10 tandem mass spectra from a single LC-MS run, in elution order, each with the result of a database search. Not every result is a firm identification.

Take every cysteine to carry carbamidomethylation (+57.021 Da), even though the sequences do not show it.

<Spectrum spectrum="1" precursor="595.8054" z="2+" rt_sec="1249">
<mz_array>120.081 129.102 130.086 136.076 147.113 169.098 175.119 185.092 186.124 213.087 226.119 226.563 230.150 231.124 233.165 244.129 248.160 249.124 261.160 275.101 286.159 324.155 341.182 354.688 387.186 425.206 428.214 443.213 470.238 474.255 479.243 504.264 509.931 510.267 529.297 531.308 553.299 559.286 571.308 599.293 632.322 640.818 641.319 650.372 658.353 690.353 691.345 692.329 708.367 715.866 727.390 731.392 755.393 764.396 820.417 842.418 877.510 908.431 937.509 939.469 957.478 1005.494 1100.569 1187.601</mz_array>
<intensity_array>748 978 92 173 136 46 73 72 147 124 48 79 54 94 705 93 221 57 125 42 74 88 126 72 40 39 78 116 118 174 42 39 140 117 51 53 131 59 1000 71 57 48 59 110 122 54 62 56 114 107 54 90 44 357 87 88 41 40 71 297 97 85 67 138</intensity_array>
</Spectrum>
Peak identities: y1 +K (147.113), y2 +T (248.160), y4 +PE (474.255), y5 +P (571.308), y5++ (286.159), y6 +H (708.367), y6++ (354.688), y8 +TK (937.509), y9 +Y (1100.569), y1-H2O (129.102), y1-NH3 (130.086), y2-H2O (230.150), y5-H2O (553.299), y6-H2O (690.353), y6-NH3 (691.345), b5-H2O (599.293), a3 (324.155), parent (1187.601), internal-PPET (425.206), imm(Y) (136.076)
Best hit: SYTKHPPETK via the M+3 peak (fairly confident, 90%)
PTMs: none | Share of listed intensity explained: 42% | Organism: Fervidobacterium pennivorans | Observed mass: 1189.596 Da (M+3 peak)

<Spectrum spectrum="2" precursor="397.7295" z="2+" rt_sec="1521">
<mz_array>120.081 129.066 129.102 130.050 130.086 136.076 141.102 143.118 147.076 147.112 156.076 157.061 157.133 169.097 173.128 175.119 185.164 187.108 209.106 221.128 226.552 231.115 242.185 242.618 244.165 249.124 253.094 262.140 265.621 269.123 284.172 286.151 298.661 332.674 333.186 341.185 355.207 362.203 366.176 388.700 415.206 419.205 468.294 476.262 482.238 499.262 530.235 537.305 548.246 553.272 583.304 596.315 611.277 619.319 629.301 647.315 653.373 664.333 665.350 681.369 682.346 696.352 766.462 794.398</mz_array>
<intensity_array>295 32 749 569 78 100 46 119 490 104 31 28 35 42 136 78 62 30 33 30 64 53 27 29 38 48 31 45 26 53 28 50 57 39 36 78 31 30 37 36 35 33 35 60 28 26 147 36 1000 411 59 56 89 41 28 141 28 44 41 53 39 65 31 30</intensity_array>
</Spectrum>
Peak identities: no ion series assigned
Best hit: no confident match
Observed mass: 793.444 Da

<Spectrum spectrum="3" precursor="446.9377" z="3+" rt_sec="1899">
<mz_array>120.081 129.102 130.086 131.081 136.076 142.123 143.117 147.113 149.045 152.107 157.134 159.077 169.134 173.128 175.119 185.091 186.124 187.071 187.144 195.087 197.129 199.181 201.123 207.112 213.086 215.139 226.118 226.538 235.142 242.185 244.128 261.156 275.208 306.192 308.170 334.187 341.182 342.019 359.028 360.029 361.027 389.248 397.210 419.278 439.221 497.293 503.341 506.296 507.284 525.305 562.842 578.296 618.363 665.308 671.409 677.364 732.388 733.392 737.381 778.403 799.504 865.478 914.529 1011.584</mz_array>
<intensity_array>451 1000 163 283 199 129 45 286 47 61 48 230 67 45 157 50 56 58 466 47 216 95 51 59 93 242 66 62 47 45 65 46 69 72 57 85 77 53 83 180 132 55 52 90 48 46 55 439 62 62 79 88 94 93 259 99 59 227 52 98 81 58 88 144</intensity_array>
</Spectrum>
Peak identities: y1 +K (147.113), y2 +K (275.208), y6 (671.409), y7 +K (799.504), y8 +D (914.529), y9 +P (1011.584), y9++ (506.296), y10++ +L (562.842), b2 +LT (215.139), y1-H2O (129.102), y1-NH3 (130.086), y9-H2O++ (497.293), b2-H2O (197.129), a2 (187.144), internal-PDK (341.182), internal-PGEL (397.210), internal-PGELK (525.305)
Best hit: LTLPDKPGELKK (confident, 99%)
PTMs: none | Share of listed intensity explained: 46% | Organism: Fervidobacterium pennivorans | Observed mass: 1337.791 Da

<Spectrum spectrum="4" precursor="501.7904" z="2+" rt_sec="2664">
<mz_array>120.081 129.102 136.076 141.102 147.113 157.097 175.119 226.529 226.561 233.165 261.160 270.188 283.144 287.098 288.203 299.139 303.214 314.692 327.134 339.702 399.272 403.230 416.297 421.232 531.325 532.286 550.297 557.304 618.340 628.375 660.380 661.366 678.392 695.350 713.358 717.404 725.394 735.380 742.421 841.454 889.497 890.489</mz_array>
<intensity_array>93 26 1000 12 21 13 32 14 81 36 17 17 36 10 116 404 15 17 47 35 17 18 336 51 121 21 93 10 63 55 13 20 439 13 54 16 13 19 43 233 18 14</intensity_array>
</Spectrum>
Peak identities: y1 +R (175.119), y2 +L (288.203), y3 +K (416.297), y4 +D (531.325), y5 +P (628.375), y5++ (314.692), y6 +N (742.421), y7 +F (889.497), b2 +IF (261.160), y3-NH3 (399.272), y6-NH3 (725.394), a2 (233.165), imm(F) (120.081)
Best hit: IFNPDKLR (confident, 99%)
PTMs: none | Share of listed intensity explained: 25% | Organism: Fervidobacterium pennivorans | Observed mass: 1001.566 Da

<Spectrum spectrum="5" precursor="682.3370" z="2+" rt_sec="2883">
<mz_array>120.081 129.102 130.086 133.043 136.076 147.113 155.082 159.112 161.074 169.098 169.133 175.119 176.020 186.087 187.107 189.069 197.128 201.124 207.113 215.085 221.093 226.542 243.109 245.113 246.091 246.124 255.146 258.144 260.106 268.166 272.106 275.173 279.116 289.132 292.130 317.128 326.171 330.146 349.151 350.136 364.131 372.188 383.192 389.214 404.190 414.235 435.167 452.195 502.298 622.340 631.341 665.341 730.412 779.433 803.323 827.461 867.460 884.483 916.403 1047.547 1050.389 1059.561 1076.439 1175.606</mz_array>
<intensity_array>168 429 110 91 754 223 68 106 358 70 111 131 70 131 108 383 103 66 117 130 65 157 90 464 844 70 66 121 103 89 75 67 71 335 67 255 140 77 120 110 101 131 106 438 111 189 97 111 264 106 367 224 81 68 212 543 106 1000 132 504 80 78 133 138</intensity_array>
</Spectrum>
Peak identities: y1 +K (147.113), y2 +Q (275.173), y3 +N (389.214), y4 +I (502.298), y5 +E (631.341), y6 +V (730.412), y7 +P (827.461), y7++ (414.235), y8 +G (884.483), y9 +Y (1047.547), y11 +GA (1175.606), b2 +GM (189.069), b3 +G (246.091), b4 +A (317.128), y1-H2O (129.102), y1-NH3 (130.086), y2-NH3 (258.144), y3-NH3 (372.188), y8-NH3 (867.460), a2 (161.074), a4 (289.132), internal-GP (155.082), internal-PV-CO (169.133), internal-PV (197.128), internal-YG (221.093), internal-NQ (243.109), internal-MGA (260.106), internal-GAY (292.130), internal-PVE (326.171), internal-GAYG (349.151), internal-GPVE (383.192), imm(Y) (136.076)
Best hit: GMGAYGPVEINQK (confident, 99%)
PTMs: none | Share of listed intensity explained: 69% | Organism: Fervidobacterium pennivorans | Observed mass: 1362.659 Da

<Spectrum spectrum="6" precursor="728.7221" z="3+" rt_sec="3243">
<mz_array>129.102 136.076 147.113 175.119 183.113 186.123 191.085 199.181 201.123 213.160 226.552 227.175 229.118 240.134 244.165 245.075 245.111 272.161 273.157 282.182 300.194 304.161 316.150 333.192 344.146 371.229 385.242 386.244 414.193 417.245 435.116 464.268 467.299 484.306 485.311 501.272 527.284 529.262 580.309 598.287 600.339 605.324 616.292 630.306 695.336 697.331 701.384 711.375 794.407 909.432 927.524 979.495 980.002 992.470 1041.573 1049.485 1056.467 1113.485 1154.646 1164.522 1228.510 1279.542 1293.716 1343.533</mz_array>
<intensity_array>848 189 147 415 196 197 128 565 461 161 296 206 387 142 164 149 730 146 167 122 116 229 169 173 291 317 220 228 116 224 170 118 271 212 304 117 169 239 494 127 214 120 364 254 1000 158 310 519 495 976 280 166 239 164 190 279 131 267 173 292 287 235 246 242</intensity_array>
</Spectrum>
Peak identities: y1 +K (147.113), y5 (605.324), y11 (1293.716), y16++ (979.495), b2 +LI (227.175), y1-H2O (129.102), y3-NH3 (386.244), y4-NH3 (501.272), y6-NH3 (701.384), b5-H2O (616.292), a2 (199.181), imm(Y) (136.076), y16++ isotope (980.002)
Best hit: LIDEYEKPILDHISDKQK (tentative, 55%); else none of these (tentative, 45%)
Observed mass: 2183.144 Da

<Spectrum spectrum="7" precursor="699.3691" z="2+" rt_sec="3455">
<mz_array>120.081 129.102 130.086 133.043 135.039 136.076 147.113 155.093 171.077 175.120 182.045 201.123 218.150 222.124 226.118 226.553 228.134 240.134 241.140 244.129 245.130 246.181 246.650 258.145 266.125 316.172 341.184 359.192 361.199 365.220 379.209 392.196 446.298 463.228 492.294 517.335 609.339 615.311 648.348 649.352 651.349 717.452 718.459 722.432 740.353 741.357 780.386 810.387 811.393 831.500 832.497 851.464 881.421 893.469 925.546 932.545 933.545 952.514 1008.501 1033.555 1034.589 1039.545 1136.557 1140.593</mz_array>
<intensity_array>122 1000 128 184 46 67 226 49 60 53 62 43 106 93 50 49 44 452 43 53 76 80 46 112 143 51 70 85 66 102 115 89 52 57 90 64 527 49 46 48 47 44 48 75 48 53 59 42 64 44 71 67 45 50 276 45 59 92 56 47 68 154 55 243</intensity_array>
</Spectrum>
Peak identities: y1 +K (147.113), y2 +A (218.150), y3 +F (365.220), y5 +PF (609.339), y7 +EI (851.464), y8 +T (952.514), y9 +S (1039.545), y10 +T (1140.593), b2 +EK (258.145), b3 +T (359.192), y1-H2O (129.102), y1-NH3 (130.086), y2-NH3 (201.123), b2-H2O (240.134), b3-H2O (341.184), internal-PFF (392.196), imm(F) (120.081)
Best hit: EKTSTEIPFFAK (confident, 99%)
PTMs: none | Share of listed intensity explained: 54% | Organism: Fervidobacterium pennivorans | Observed mass: 1396.724 Da

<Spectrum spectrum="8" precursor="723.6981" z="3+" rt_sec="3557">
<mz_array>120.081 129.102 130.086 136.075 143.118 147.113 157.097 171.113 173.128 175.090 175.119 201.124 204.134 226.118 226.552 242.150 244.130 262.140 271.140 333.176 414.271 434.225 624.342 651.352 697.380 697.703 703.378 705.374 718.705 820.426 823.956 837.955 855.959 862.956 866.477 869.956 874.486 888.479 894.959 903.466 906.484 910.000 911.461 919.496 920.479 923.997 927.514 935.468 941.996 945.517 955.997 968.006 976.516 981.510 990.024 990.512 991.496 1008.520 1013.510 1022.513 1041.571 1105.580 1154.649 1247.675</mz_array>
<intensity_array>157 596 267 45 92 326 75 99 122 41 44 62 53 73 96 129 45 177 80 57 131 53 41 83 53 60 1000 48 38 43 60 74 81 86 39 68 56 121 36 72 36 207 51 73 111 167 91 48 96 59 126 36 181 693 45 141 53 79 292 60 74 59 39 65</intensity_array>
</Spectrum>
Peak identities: y1 +K (147.113), y5 (651.352), y11 (1247.675), y11++ (624.342), y17++ (911.461), b2 +SI (201.124), y1-H2O (129.102), y1-NH3 (130.086), a2 (173.128), imm(F) (120.081), imm(Y) (136.075)
Best hit: SIFAGTEESPGETVLYQGRK (tentative, 45%); else none of these (tentative, 55%)
Observed mass: 2168.072 Da

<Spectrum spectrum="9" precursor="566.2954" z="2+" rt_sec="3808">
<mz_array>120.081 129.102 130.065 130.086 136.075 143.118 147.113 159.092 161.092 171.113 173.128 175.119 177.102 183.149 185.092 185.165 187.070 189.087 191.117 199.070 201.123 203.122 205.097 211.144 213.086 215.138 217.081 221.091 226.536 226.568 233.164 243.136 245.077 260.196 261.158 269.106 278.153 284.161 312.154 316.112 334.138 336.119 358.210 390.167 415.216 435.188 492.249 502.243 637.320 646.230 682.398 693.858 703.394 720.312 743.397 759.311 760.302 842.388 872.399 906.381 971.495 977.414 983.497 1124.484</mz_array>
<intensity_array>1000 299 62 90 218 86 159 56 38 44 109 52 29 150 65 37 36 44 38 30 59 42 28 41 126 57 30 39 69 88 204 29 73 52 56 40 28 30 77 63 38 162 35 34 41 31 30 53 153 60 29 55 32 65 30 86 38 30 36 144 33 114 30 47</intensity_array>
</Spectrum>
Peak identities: y1 +K (147.113), y2 +L (260.196), b2 +HM (269.106), b5 +DDF (646.230), b6 +I (759.311), b7 +I (872.399), y1-H2O (129.102), y1-NH3 (130.086), imm(F) (120.081)
Best hit: HMDDFIILK (leaning, 65%); else none of these (doubtful, 35%)
Observed mass: 1130.576 Da

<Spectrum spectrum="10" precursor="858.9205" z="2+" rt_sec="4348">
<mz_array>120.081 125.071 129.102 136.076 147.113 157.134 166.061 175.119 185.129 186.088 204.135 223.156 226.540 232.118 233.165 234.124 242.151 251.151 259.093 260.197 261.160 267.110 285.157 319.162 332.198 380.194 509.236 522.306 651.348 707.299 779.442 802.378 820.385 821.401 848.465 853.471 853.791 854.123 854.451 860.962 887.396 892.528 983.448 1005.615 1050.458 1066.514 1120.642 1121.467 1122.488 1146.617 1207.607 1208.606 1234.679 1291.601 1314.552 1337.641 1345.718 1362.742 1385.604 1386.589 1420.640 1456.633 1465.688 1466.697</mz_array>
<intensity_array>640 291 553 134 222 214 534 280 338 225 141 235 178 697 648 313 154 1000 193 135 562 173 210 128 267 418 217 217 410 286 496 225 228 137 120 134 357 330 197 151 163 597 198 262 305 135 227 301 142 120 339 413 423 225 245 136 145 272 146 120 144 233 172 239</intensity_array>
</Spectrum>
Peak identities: y1 +K (147.113), y2 +L (260.197), y10 (1207.607), y12 +EE (1465.688), b2 +IH (251.151), b3 +E (380.194), b4 +E (509.236), b12 (1456.633), y1-H2O (129.102), a2 (223.156), imm(F) (120.081), y10 isotope (1208.606), y12 isotope (1466.697)
Best hit: IHEEPDFDTMLQLK via the M+1 peak (fairly confident, 85%); else none of these (doubtful, 15%)
PTMs: none | Share of listed intensity explained: 27% | Organism: Fervidobacterium pennivorans | Observed mass: 1715.826 Da (M+1 peak)

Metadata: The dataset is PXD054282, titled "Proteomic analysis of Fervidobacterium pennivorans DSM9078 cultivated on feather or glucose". Taxonomy: Fervidobacterium pennivorans DSM 9078. Sample conditions: strain: DSM 9078; genome: CP003260. enzyme=trypsin. Spectrometer: Orbitrap Exploris 480.